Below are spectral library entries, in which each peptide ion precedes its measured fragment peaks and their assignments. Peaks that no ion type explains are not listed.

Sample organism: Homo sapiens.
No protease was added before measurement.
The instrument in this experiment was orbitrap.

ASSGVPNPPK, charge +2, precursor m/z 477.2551
70.066 ... 22% "P immonium"
72.082 ... 40% "V immonium"
84.082 ... 8% "K-NH3 immonium"
129.102 ... 23% "y1-H2O"
130.086 ... 4% "y1-NH3"
141.066 ... 4% "b2-H2O"
147.113 ... 11% "y1"
159.077 ... 17% "b2"
212.103 ... 6% "internal PN"
226.119 ... 11% "internal SGV-H2O"
228.098 ... 7% "b3-H2O"
244.129 ... 4% "internal SGV"
244.166 ... 5% "y2"
276.661 ... 5% "y5^2"
285.119 ... 10% "b4-H2O"
303.130 ... 3% "b4"
341.218 ... 100% "y3"
468.248 ... 3% "precursor-H2O^2"
552.315 ... 91% "y5"
708.404 ... 15% "y7"
777.424 ... 8% "y8-H2O"
795.435 ... 31% "y8"
Posterior probability: 99%

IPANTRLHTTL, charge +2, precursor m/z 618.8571
86.097 ... 18% "L/I immonium"
110.072 ... 2% "H immonium"
132.102 ... 3% "y1"
169.098 ... 2% "internal PA"
183.149 ... 3% "a2"
203.103 ... 3% "internal TT"
211.144 ... 4% "b2"
215.140 ... 1% "y2-H2O"
233.150 ... 2% "y2"
478.268 ... 1% "y8^2"
553.808 ... 5% "y10-NH3^2"
609.851 ... 2% "precursor-H2O^2"
903.516 ... 5% "b8"
955.527 ... 2% "y8"
1026.568 ... 19% "y9"
1087.602 ... 6% "b10-H2O"
1105.613 ... 28% "b10"
1123.626 ... 100% "y10"
Posterior probability: 99%

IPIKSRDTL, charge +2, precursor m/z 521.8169
84.082 ... 8% "K-NH3 immonium"
86.097 ... 22% "L/I immonium"
132.102 ... 4% "y1"
183.150 ... 12% "a2"
211.145 ... 8% "b2"
233.151 ... 1% "y2"
360.206 ... 1% "y6^2"
416.749 ... 3% "y7^2"
456.268 ... 1% "b8^2"
591.312 ... 4% "y5"
719.407 ... 22% "y6"
832.489 ... 20% "y7"
929.541 ... 100% "y8"
Posterior probability: 99%

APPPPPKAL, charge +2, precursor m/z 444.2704
70.066 ... 78% "P immonium"
84.082 ... 11% "K-NH3 immonium"
86.097 ... 43% "L/I immonium"
132.103 ... 16% "y1"
141.103 ... 77% "a2"
169.098 ... 58% "b2"
185.129 ... 5% "y2-H2O"
195.113 ... 9% "internal PP"
203.140 ... 10% "y2"
226.156 ... 3% "internal PK"
266.150 ... 7% "b3"
323.208 ... 4% "internal PPK"
420.261 ... 3% "internal PPPK"
428.287 ... 4% "y4"
525.341 ... 44% "y5"
622.393 ... 51% "y6"
719.447 ... 100% "y7"
816.499 ... 28% "y8"
887.535 ... 25% "precursor"
Posterior probability: 99%

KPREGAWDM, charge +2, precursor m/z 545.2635
84.082 ... 57% "K-NH3 immonium"
104.053 ... 11% "M immonium"
150.059 ... 21% "y1"
159.092 ... 9% "W immonium"
247.075 ... 4% "y2-H2O"
265.086 ... 18% "y2"
461.731 ... 5% "b8-H2O^2"
639.359 ... 13% "b6"
697.343 ... 3% "internal PREGAW"
797.442 ... 32% "a7"
808.409 ... 2% "b7-NH3"
825.438 ... 47% "b7"
923.441 ... 29% "b8-NH3"
940.466 ... 100% "b8"
961.421 ... 53% "y8"
1089.515 ... 38% "precursor"
Posterior probability: 99%